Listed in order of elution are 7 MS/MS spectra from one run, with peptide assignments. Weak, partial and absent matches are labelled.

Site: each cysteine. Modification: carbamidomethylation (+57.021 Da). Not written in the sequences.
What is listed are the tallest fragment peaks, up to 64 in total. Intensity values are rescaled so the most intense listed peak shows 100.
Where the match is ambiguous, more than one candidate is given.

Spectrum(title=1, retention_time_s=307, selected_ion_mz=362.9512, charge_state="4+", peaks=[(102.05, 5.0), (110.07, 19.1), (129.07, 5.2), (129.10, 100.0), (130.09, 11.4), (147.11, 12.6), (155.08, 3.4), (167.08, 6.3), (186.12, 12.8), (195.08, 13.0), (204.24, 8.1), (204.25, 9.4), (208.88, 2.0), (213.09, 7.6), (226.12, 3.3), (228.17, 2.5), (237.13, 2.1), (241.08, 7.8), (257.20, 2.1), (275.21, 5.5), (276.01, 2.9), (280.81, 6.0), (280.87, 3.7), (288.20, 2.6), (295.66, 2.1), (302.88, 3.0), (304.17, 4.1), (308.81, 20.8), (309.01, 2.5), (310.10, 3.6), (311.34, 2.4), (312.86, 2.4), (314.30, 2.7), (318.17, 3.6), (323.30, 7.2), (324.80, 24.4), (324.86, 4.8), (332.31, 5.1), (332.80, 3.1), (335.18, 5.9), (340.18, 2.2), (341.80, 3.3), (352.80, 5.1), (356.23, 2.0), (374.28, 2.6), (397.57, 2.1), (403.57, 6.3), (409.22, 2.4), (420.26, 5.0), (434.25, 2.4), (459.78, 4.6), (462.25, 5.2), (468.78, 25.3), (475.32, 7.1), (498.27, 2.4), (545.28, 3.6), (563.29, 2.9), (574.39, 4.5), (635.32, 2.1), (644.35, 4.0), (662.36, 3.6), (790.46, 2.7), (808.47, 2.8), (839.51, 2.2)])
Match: EE[Dehydrated]SGKPGAHVTVKK
Est. probability: 0.35
Other candidates: E[Dehydrated]ESGKPGAHVTVKK (confidence 0.35); EES[Dehydrated]GKPGAHVTVKK (confidence 0.15)
Marked peaks for the leading candidate:
129.10	y1-H2O
468.78	y9++
110.07	imm H
147.11	y1
130.09	y1-NH3
241.08	b2
213.09	a2
475.32	y4
403.57	y12+++
275.21	y2
462.25	internal PGAHV
102.05	a1
420.26	y8++
459.78	y9-H2O++
574.39	y5
310.10	b3-H2O
226.12	internal PGA
563.29	internal PGAHVT
374.28	y3
409.22	internal AHVT
312.86	y9+++
839.51	y8
257.20	y2-H2O
356.23	y6++

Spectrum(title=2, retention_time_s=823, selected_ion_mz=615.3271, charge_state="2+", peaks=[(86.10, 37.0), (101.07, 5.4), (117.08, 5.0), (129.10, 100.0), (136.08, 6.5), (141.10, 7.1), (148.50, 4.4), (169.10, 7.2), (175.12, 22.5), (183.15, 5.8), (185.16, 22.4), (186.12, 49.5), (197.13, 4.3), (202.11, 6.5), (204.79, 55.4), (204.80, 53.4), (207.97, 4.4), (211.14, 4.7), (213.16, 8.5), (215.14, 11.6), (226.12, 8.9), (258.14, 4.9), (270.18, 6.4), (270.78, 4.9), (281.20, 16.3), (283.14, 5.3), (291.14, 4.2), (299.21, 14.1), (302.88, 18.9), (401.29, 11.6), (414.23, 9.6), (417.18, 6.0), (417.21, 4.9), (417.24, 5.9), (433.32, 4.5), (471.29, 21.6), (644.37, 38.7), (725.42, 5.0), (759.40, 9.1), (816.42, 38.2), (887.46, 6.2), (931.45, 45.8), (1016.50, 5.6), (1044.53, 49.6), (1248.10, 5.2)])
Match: GKLDGN[Deamidated]QDLIR
Est. probability: 0.95
Marked peaks:
1044.53	y9
186.12	b2
931.45	y8
644.37	y5
816.42	y7
86.10	imm L/I
175.12	y1
281.20	b3-H2O
299.21	b3
401.29	y3
414.23	b4
759.40	y6
169.10	b2-NH3
101.07	imm Q

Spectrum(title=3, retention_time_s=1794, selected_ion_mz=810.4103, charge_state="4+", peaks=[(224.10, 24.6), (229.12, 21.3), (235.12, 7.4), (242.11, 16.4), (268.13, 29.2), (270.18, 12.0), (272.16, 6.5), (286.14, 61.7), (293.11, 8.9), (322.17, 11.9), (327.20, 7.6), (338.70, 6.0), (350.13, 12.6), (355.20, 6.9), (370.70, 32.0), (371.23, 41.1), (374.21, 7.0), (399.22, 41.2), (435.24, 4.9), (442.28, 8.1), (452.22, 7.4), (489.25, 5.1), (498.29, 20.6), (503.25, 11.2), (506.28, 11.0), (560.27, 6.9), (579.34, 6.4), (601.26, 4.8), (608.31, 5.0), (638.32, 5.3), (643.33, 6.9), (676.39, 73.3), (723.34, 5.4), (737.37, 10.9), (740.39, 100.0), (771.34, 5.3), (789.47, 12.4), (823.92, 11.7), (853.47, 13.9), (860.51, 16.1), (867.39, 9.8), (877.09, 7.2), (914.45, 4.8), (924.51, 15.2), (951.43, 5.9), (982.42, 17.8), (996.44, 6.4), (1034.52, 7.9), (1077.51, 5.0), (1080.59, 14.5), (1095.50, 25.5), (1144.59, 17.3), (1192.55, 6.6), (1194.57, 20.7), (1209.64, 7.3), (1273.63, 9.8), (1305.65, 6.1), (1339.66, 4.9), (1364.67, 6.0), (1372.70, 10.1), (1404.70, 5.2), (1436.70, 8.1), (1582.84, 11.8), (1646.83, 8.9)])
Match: [Delta:H(2)C(2)]-TTGIVLDSGDGVTHNVPIYEGYALPHAIM[Oxidation]R
Est. probability: 0.40
Marked peaks:
740.39	y6
676.39	y6-CH4SO
286.14	b3
399.22	b4
371.23	a4
370.70	y6++
268.13	b3-H2O
229.12	b2
498.29	b5
1144.59	y10
860.51	y8-CH4SO
924.51	y8
1080.59	y10-CH4SO
853.47	y7
350.13	internal YEG
789.47	y7-CH4SO
270.18	internal GIV
322.17	y5++
1582.84	y14-CH4SO
823.92	y14++
503.25	internal PIYE
506.28	y4
1372.70	y12-CH4SO
1273.63	y11
1646.83	y14
293.11	internal YE
442.28	y4-CH4SO
1436.70	y12
235.12	internal PH
452.22	internal VTHN
1209.64	y11-CH4SO
374.21	internal PIY
560.27	internal PIYEG
643.33	y5
272.16	internal TGI
579.34	y5-CH4SO
338.70	y6-CH4SO++
723.34	internal PIYEGY
489.25	y4-NH3
435.24	y3
914.45	y25+++

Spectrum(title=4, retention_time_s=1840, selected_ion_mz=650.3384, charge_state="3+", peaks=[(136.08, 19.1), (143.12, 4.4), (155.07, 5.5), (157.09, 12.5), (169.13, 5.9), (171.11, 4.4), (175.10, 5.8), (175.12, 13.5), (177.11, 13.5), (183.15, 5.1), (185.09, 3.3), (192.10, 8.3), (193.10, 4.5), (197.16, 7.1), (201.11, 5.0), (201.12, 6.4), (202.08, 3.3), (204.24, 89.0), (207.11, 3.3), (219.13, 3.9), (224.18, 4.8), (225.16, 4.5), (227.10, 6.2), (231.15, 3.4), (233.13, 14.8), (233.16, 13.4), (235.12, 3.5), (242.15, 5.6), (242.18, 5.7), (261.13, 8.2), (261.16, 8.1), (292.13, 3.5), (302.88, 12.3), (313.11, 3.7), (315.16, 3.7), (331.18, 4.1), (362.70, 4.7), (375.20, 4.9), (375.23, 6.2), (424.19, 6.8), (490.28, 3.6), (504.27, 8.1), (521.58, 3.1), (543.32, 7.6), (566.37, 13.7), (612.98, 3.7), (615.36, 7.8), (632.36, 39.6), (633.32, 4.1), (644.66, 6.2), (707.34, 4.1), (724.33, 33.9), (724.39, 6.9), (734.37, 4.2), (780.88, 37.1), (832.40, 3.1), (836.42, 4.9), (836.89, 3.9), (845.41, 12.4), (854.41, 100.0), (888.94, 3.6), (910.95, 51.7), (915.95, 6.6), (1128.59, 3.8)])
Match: KLFIGGLSFETTEESLR + a sodium ion in place of a proton (+21.982 Da) (site open)
Est. probability: 0.90
Marked peaks:
854.41	y15++
910.95	y16++
780.88	y14++
724.33	y13++
175.12	y1
233.16	internal LF-CO
845.41	y15-H2O++
504.27	y4
261.16	internal LF
201.12	internal LS
644.66	prec-NH3+++
375.23	y3
242.18	b2
375.20	internal FIGG
224.18	b2-H2O
225.16	b2-NH3
171.11	internal IG
143.12	internal IG-CO
734.37	y6
633.32	y5
315.16	internal GGLS

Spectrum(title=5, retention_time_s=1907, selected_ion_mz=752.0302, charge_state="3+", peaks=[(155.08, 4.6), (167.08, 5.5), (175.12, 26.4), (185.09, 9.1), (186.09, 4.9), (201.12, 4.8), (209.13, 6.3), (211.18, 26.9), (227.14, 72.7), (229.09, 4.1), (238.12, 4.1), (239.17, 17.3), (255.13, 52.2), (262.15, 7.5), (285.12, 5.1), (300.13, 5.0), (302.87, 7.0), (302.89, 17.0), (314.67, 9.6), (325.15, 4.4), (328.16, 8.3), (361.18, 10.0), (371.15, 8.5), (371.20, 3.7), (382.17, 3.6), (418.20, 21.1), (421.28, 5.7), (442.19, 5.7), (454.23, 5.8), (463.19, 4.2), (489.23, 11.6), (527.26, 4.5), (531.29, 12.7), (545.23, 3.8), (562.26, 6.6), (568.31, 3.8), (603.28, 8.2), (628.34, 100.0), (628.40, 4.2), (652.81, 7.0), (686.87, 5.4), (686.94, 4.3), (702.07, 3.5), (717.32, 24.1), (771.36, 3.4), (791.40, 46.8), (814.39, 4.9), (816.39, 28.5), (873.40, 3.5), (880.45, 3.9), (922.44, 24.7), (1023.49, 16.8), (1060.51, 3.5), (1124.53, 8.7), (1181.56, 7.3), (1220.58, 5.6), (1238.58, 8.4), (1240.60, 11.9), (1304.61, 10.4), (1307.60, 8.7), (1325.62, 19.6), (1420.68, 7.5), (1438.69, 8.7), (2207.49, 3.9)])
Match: [Delta:H(2)C(2)]-DLYANNVLSGGTTMYPGIADR
Est. probability: 0.90
Marked peaks:
628.34	y6
227.14	a2
255.13	b2
791.40	y7
816.39	b7
175.12	y1
922.44	y8
717.32	b6
418.20	b3
1325.62	y13
1023.49	y9
531.29	y5
489.23	b4
361.18	y3
314.67	y6++
1124.53	y10
1307.60	y13-H2O
1438.69	y14
1238.58	y12
328.16	internal NNV
603.28	b5
1420.68	y14-H2O
1181.56	y11
454.23	internal PGIAD
1220.58	y12-H2O
300.13	internal ANN
186.09	internal AN
201.12	internal LS
155.08	internal PG
463.19	internal YANN
229.09	internal NN

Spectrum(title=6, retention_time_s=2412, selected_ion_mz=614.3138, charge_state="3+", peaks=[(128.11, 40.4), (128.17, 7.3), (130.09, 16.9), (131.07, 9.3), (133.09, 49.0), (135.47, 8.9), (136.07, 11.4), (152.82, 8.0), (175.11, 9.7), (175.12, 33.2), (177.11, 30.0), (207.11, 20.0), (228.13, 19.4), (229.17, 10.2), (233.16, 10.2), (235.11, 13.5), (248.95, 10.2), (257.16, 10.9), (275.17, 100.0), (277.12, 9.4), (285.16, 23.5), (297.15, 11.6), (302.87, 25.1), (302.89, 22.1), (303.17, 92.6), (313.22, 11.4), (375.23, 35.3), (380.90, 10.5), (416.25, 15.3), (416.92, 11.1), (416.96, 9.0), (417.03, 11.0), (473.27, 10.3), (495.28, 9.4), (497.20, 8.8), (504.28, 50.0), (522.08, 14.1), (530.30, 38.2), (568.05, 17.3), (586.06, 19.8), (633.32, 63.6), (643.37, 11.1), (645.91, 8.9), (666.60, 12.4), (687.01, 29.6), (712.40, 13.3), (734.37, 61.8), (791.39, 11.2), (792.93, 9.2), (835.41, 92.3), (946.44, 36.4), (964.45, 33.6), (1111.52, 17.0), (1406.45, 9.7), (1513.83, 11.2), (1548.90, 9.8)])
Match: [Acetyl]-LFIGGLSFETTEESLR
Est. probability: 0.85
Marked peaks:
275.17	a2
303.17	b2
835.41	y7
633.32	y5
734.37	y6
504.28	y4
128.11	a1
530.30	b5
946.44	y8-H2O
375.23	y3
964.45	y8
175.12	y1
285.16	b2-H2O
207.11	internal SF-CO
228.13	internal IGG
1111.52	y9
416.25	b3
235.11	internal SF
712.40	b7-H2O
643.37	b6
473.27	b4
277.12	internal FE

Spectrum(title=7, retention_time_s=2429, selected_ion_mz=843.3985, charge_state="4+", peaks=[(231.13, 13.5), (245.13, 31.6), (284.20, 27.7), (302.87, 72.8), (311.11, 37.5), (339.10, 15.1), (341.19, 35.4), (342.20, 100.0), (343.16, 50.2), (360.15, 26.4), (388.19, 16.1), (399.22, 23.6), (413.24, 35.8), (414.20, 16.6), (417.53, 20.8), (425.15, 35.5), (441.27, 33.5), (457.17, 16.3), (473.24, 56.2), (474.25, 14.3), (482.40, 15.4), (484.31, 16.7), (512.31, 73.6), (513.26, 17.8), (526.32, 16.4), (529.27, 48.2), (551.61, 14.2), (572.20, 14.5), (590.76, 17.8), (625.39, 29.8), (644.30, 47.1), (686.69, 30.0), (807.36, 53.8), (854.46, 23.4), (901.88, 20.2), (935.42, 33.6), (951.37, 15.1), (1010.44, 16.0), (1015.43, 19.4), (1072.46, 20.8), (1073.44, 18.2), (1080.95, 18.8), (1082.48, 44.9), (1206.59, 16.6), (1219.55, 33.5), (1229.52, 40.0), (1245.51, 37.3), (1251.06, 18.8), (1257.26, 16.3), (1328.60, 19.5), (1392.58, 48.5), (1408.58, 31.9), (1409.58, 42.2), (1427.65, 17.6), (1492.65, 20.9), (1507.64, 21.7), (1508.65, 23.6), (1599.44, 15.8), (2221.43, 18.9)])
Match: VEIVAINDPFIDLNYM[Oxidation]VYM[Dioxidation]FQYDSTHGK
Est. probability: 0.60
Other candidates: VEIVAINDP[Oxidation]FIDLNYMVYM[Dioxidation]FQYDSTHGK (confidence 0.25)
Marked peaks for the leading candidate:
342.20	b3
512.31	b5
473.24	internal DPFI
807.36	y7
343.16	internal IND
529.27	y5
644.30	y6
1082.48	y9
1409.58	y11 13C
1245.51	y10
413.24	internal EIVA
425.15	internal NYM[Oxidation]
341.19	y3
935.42	y8
441.27	b4
1408.58	y11
625.39	b6
284.20	internal IVA
360.15	internal DPF
1508.65	y12 13C
854.46	b8
1507.64	y12
484.31	a5
414.20	internal AIND

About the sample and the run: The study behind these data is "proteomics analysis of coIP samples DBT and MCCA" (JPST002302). The origin of the sample is Mus musculus. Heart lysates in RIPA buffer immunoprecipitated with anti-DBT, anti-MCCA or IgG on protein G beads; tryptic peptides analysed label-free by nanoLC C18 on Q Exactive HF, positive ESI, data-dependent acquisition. Conditions of this sample: genotype: wild type; treatment: anti-MCCA antibody pull-down. The digesting enzyme was trypsin. The fragments were produced by HCD.